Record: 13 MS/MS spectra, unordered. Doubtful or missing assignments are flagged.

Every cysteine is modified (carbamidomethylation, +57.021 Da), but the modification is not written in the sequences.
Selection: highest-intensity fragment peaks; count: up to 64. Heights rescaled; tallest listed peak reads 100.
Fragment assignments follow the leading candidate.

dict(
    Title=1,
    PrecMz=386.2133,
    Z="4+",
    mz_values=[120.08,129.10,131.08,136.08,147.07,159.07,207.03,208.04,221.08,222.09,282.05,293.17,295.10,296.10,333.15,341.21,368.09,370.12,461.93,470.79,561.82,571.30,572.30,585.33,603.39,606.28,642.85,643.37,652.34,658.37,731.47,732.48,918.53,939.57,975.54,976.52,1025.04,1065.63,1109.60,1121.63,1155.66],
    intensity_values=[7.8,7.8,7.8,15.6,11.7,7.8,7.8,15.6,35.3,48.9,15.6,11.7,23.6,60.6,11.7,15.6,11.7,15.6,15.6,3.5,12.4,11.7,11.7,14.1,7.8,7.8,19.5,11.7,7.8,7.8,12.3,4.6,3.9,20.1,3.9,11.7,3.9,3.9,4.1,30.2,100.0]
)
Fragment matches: 603.39 y5, 731.47 y6 +K, 1121.63 y10, 642.85 y11^2+ +Y, 461.93 y12^3+ +V, 159.07 b2 +SA, 120.08 immonium F, 136.08 immonium Y
Likeliest peptide: SAVYGFADKSQLKK
Estimated confidence: 0.90

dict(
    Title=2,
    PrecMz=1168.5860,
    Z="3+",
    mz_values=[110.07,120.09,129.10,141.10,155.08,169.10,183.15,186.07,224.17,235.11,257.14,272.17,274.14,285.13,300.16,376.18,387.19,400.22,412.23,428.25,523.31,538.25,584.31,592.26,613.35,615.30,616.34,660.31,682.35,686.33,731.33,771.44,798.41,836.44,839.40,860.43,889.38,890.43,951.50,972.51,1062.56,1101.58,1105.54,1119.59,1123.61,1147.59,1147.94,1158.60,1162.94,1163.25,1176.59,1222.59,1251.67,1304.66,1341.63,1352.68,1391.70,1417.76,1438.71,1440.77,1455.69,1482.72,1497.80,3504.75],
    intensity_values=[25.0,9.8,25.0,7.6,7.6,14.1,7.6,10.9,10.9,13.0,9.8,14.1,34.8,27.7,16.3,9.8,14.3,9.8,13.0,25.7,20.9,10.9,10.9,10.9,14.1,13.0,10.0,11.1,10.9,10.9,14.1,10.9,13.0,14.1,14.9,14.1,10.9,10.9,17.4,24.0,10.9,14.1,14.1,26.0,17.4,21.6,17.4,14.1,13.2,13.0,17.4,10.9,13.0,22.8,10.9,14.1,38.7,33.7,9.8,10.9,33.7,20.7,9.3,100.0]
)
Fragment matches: 1341.63 y13, 1455.69 y15 +GG, 428.25 b4, 972.51 b9, 1304.66 b12 +QGF, 1417.76 b13 +L, 951.50 b17^2+, 771.44 y7-64, 1062.56 y10-64, 224.17 b2-18, 523.31 b5-18, 400.22 int TGLQ, 110.07 immonium H
Likeliest peptide: KLADLCTGLQGFLIFHSFGGGTGSGFASLLM(ox)ER
Estimated confidence: 0.60

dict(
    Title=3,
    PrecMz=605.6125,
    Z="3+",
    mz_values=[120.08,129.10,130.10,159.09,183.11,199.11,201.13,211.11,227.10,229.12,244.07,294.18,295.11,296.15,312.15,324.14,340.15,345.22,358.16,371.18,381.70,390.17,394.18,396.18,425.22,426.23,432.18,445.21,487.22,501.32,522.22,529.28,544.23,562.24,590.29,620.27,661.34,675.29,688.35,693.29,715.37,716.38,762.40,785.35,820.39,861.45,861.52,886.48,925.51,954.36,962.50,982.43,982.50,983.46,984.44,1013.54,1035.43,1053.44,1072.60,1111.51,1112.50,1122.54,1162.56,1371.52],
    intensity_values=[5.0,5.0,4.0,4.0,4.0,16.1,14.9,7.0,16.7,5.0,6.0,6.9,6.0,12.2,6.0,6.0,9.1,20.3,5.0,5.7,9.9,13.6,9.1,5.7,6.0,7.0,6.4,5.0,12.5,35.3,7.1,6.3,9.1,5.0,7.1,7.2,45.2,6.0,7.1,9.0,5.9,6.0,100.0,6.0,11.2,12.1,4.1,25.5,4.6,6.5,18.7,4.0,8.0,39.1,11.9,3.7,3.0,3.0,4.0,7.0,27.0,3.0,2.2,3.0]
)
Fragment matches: 345.22 y3 +GIR, 501.32 y5 +GV, 661.34 y6 +C, 762.40 y7 +T, 381.70 y7^2+, 861.45 y8 +V, 962.50 y9 +T, 1122.54 y10 +C, 229.12 b2 +EV, 358.16 b3 +E, 562.24 b5 +FG, 693.29 b6 +M, 954.36 b8 +CT, 1053.44 b9 +V, 1371.52 b12 +TCG, 785.35 y14-17^2+, 211.11 b2-18, 340.15 b3-18, 487.22 b4-18, 544.23 b5-18, 675.29 b6-18, 1035.43 b9-18, 201.13 a2, 120.08 immonium F
Likeliest peptide: EVEFGMCTVTCGVGIR
Estimated confidence: 0.99

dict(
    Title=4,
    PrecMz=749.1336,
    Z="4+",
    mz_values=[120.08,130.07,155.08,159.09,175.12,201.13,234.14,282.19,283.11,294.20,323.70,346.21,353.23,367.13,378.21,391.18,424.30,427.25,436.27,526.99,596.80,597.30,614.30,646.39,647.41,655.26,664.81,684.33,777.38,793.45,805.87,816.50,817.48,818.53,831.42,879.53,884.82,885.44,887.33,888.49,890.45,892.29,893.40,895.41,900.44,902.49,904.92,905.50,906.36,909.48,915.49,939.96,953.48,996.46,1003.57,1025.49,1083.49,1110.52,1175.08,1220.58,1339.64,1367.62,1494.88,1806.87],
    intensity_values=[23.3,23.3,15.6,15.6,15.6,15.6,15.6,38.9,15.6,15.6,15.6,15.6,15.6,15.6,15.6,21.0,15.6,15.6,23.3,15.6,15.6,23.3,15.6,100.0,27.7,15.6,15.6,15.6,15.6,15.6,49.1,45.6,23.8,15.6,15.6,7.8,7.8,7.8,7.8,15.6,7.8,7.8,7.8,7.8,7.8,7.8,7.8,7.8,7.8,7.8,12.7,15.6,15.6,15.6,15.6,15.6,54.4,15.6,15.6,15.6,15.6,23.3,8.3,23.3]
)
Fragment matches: 646.39 y6, 323.70 y6^2+, 816.50 y8 +GL, 1083.49 b9, 1220.58 b10 +H, 1367.62 b11 +F, 684.33 b11^2+, 805.87 b13^2+ +WG, 1806.87 b15 +PV, 996.46 b17^2+ +AN, 895.41 b15-17^2+, 1339.64 a11, 120.08 immonium F, 159.09 immonium W
Likeliest peptide: EFRDYLASTHFWGPVANWGLPLAAFK
Estimated confidence: 0.90

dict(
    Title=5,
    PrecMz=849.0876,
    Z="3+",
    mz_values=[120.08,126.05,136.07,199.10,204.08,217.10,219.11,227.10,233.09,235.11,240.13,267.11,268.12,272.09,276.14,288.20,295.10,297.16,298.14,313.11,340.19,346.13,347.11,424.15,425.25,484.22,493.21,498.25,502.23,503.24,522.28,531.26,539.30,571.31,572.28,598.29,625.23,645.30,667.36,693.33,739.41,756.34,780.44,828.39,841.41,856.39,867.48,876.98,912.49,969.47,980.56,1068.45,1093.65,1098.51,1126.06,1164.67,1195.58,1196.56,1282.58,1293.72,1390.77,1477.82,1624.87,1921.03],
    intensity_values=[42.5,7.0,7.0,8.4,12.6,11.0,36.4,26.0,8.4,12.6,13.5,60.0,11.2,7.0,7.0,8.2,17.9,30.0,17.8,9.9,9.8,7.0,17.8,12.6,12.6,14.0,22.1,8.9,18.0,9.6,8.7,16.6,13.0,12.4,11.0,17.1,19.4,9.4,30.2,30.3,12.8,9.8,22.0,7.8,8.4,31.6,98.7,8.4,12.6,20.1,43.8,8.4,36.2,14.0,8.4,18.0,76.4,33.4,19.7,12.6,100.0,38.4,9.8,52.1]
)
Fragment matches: 288.20 y2 +IR, 425.25 y3 +H, 539.30 y4 +N, 667.36 y5 +Q, 780.44 y6 +I, 867.48 y7 +S, 980.56 y8 +L, 1093.65 y9 +L, 1164.67 y10 +A, 1293.72 y11 +E, 1390.77 y12 +P, 1477.82 y13 +S, 739.41 y13^2+, 1624.87 y14 +F, 876.98 y15^2+ +Q, 912.49 y16^2+ +A, 1921.03 y17 +P, 1126.06 y20^2+ +ESN, 424.15 b3 +YME, 625.23 b5 +SN, 1068.45 b9, 522.28 y4-17, 267.11 a2, 199.10 int PE-28, 227.10 int PE, 276.14 int QF, 297.16 int PAQ, 298.14 int PEA, 120.08 immonium F, 136.07 immonium Y
Likeliest peptide: YMESNPAQFSPEALLSIQNHIR
Estimated confidence: 0.99

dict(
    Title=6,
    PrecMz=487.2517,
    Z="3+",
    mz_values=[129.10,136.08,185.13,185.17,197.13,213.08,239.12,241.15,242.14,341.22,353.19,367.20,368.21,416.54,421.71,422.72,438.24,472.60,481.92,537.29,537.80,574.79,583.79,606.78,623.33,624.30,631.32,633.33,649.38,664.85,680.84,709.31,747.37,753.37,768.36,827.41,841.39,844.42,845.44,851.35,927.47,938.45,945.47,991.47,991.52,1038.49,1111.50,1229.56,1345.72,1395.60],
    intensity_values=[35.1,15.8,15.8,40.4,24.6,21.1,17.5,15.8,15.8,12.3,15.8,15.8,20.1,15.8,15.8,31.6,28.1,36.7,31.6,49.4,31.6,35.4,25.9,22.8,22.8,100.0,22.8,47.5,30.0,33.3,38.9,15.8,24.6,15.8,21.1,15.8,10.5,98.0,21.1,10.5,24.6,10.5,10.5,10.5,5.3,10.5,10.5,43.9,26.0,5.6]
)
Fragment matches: 633.33 y5, 747.37 y6 +N, 844.42 y7 +P, 422.72 y7^2+, 991.47 y8 +M(ox), 624.30 y10^2+ +QQ, 680.84 y11^2+ +L, 341.22 b3 +VLQ, 827.41 b7, 606.78 b10^2+ +FTH, 129.10 y1-18, 927.47 y8-64, 1229.56 y10-18, 185.17 a2
Likeliest peptide: VLQQM(ox)PNFTHTK
Estimated confidence: 0.99

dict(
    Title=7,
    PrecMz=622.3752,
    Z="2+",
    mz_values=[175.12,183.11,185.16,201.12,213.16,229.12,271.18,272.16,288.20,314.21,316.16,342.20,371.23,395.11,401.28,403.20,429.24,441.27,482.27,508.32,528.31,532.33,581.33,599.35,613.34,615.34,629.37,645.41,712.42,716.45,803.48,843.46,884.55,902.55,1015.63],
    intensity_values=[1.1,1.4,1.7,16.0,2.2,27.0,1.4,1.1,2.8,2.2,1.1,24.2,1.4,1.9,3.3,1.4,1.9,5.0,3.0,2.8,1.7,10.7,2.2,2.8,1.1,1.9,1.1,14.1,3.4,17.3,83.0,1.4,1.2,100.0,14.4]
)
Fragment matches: 175.12 y1 +R, 288.20 y2 +I, 401.28 y3 +L, 532.33 y4 +M, 645.41 y5 +L, 716.45 y6 +A, 803.48 y7 +S, 902.55 y8 +V, 1015.63 y9 +I, 508.32 y9^2+, 229.12 b2 +DL, 342.20 b3 +I, 441.27 b4 +V, 528.31 b5 +S, 599.35 b6 +A, 712.42 b7 +L, 843.46 b8 +M, 271.18 y2-17, 884.55 y8-18, 581.33 b6-18, 201.12 a2, 314.21 a3, 272.16 int SAL, 371.23 int IVSA
Likeliest peptide: DLIVSALMLIR
Estimated confidence: 0.99

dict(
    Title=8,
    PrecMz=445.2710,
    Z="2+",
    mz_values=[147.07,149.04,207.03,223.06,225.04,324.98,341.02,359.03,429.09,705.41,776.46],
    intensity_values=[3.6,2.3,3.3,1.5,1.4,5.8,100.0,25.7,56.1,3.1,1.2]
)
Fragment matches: 705.41 y7, 776.46 y8 +A
Likeliest peptide: IASLTSGLK
Estimated confidence: 0.90

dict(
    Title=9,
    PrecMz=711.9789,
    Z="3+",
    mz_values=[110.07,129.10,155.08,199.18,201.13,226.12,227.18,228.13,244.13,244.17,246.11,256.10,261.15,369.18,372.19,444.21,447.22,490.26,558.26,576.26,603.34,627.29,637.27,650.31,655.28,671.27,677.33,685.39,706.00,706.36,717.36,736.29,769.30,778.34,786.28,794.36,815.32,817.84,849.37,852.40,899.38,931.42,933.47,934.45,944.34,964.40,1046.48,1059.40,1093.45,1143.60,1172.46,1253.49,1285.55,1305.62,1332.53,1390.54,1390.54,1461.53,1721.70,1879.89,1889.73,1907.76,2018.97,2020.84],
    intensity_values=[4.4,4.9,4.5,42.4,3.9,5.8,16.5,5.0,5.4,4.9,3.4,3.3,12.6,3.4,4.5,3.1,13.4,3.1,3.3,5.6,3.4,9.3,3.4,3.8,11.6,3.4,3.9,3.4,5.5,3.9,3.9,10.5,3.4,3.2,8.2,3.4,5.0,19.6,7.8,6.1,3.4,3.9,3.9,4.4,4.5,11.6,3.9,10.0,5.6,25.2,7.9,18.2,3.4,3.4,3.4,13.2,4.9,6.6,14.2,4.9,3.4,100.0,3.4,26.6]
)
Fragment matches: 261.15 y2 +NK, 447.22 y4 +GE, 576.26 y5 +E, 736.29 y6 +C, 849.37 y7 +L, 964.40 y8 +D, 1093.45 y9 +E, 1253.49 y10 +C, 1390.54 y11 +H, 769.30 y12^2+ +F, 817.84 y13^2+ +P, 1721.70 y14 +S, 1907.76 y16 +GE, 2020.84 y17 +L, 227.18 b2 +LL, 1285.55 b11, 129.10 y1-18, 244.13 y2-17, 372.19 y3-18, 558.26 y5-18, 1889.73 y16-18, 199.18 a2, 110.07 immonium H
Likeliest peptide: LLGESPFHCEDLCEGENK
Estimated confidence: 0.99

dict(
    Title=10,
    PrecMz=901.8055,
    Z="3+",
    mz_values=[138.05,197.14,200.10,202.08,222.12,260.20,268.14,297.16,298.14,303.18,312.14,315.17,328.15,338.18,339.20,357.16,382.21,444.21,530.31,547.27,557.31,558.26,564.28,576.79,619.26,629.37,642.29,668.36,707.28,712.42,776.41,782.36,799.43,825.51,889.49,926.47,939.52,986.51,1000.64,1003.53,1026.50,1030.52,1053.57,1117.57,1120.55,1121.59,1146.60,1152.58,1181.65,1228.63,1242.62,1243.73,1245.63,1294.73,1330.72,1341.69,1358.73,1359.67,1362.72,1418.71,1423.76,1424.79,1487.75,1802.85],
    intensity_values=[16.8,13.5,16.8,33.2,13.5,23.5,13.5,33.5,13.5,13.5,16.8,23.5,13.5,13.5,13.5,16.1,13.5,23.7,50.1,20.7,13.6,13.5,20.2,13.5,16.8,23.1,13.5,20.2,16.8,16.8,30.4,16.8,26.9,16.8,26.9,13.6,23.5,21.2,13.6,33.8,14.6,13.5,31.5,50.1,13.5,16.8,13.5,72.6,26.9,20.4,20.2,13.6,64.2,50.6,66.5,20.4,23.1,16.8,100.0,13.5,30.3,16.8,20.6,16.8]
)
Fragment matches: 338.18 y2 +YR, 564.28 y4 +PE, 926.47 y7 +SFK, 1152.58 y9 +PE, 576.79 y9^2+, 1362.72 y11 +PL, 986.51 b9, 1242.62 b11 +QQ, 1341.69 b12 +V, 776.41 b14^2+ +PL, 1121.59 y19-18^2+, 315.17 int SQV, 444.21 int IDSQ
Likeliest peptide: KISDIDSQVQQVPLPESFKPEYR
Estimated confidence: 0.90

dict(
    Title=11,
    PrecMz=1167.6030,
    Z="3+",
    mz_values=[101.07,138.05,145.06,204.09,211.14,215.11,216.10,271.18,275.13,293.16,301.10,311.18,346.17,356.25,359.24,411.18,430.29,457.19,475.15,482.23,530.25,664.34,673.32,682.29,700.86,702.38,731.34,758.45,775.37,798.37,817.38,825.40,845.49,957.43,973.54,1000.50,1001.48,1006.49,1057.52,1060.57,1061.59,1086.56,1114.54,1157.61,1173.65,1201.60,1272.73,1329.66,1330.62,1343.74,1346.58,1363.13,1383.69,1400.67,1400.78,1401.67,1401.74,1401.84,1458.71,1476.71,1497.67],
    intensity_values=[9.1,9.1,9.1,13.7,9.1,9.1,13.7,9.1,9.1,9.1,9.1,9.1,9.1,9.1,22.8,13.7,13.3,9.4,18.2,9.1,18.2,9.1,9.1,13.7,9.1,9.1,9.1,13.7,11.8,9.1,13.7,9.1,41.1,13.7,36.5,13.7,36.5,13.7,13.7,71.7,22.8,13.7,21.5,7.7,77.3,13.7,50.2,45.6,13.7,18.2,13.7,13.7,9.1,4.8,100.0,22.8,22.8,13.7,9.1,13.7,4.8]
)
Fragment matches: 359.24 y3 +ALR, 758.45 y7, 845.49 y8 +S, 973.54 y9 +Q, 1060.57 y10 +S, 1173.65 y11 +L, 1272.73 y12 +V, 1343.74 y13 +A, 1400.78 y14 +G, 1086.56 y21^2+, 673.32 b6, 1001.48 b9 +RAT, 1201.60 b11 +LS, 1329.66 b12 +Q, 1400.67 b13 +A, 700.86 b13^2+, 271.18 y2-17, 1383.69 b13-17, 216.10 int SQ
Likeliest peptide: ALTEEERATLSQALCQGELGAVLSQSLSQAALR
Estimated confidence: 0.90

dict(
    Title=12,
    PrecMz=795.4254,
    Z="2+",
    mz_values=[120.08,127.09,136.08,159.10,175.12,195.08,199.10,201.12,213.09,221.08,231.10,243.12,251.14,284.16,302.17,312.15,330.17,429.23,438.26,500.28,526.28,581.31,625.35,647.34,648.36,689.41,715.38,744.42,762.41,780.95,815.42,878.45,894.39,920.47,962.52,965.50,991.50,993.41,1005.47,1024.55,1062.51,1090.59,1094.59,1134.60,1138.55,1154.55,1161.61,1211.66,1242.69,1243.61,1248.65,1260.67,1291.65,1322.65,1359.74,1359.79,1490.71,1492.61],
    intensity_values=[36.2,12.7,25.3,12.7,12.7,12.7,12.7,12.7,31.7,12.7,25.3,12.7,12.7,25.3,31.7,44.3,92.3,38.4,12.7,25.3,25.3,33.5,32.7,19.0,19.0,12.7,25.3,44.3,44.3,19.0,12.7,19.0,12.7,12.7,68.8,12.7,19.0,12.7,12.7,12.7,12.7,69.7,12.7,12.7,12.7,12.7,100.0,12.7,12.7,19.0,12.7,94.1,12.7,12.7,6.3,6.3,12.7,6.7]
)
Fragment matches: 175.12 y1 +R, 526.28 y4 +FGF, 625.35 y5 +V, 762.41 y6 +H, 962.52 y8 +SL, 1090.59 y9 +Q, 1161.61 y10 +A, 581.31 y10^2+, 1260.67 y11 +V, 1359.74 y12 +V, 330.17 b3 +(ac)-STV, 965.50 b9, 1211.66 b11 +VF, 1242.69 y11-18, 213.09 b2-18, 312.15 b3-18, 302.17 a3, 201.12 int TV, 120.08 immonium F
Likeliest peptide: (ac)-STVVAQSLHVFGFR
Estimated confidence: 0.99

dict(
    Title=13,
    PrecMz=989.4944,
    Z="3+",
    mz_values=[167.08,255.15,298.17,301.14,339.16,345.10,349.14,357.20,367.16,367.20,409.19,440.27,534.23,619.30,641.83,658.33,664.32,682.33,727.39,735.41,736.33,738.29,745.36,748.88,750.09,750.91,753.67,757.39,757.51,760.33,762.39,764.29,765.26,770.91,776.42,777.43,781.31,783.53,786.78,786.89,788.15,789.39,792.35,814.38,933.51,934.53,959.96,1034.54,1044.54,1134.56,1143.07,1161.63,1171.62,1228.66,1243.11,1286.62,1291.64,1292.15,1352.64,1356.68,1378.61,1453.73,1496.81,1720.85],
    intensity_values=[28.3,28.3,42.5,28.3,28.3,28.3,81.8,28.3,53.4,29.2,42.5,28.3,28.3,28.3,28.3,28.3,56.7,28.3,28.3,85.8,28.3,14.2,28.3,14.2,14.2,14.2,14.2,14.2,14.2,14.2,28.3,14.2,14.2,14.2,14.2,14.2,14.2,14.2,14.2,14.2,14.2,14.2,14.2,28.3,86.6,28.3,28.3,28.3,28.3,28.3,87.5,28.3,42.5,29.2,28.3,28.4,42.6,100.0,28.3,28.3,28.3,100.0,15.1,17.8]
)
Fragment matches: 440.27 y4, 735.41 y7 +PPT, 933.51 y9 +PT, 1034.54 y10 +T, 1171.62 y11 +H, 1228.66 y12 +G, 1356.68 y14 +AG, 1453.73 y15 +P, 727.39 y15^2+, 770.91 y16^2+ +S, 959.96 y19^2+ +YQS, 1143.07 y23^2+, 1243.11 y25^2+ +SI, 1291.64 y26^2+ +P, 682.33 b7, 762.39 y16-17^2+, 1134.56 y23-17^2+, 367.16 b4-18, 664.32 b7-18, 1720.85 b18-18, 298.17 int PSI, 367.20 int PTPA
Likeliest peptide: EPSAPSIPTPAYQSSPAGGHTPTPPTPAPR
Estimated confidence: 0.90

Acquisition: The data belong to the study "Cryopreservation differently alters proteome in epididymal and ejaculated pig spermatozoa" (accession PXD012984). The sample was prepared from Sus scrofa domesticus. Recorded for this sample: material: spermatozoa. Peptides were produced with trypsin as the protease. Instrument = TripleTOF 5600.